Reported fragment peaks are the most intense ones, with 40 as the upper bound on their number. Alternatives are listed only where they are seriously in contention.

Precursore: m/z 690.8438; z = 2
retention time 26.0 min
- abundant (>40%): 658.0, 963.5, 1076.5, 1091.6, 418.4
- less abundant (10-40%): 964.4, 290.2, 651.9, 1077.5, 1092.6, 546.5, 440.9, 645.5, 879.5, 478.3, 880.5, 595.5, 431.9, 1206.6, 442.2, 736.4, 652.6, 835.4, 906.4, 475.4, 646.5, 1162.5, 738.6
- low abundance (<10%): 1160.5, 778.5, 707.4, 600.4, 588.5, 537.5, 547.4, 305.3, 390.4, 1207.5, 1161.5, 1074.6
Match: (+304.21)-IGAVNC(+57.02)GDDR [very strong]
Modifications: an iTRAQ 8-plex tag on the N-terminus and carbamidomethylation on C6
Elemental formula: C48[13C]7H93N18[15N]O20S
Monoisotopic mass: 1379.6770 Da
Error: -2.9 ppm
Source protein: DnaJ homolog subfamily C member 10 (Dnajc10, Q498R3)
Position in protein: 181-190
Measured neutral mass: 1379.673 Da
Peak assignments: {"y2+": 290.2, "a1+": 390.4, "b1+": 418.4, "b2+": 475.4, "b3+": 546.5, "b3+ isotope": 547.4, "b4+": 645.5, "y6+": 736.4, "y7+": 835.4, "y8+": 906.4, "y9+": 963.5, "y9+ isotope": 964.4, "b8-NH3+": 1074.6, "b8+": 1091.6, "b8+ isotope": 1092.6, "b9+": 1206.6, "b9+ isotope": 1207.5}

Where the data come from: Species sampled: Rattus rattus. Sample details: material: INS-1E insulinoma cells; strain: INS-1E. For digestion, trypsin was used. Mass spectrometer: LTQ Orbitrap Velos. Fragmentation method: CID. Low-resolution MS/MS; allow 0.5 m/z on fragment masses.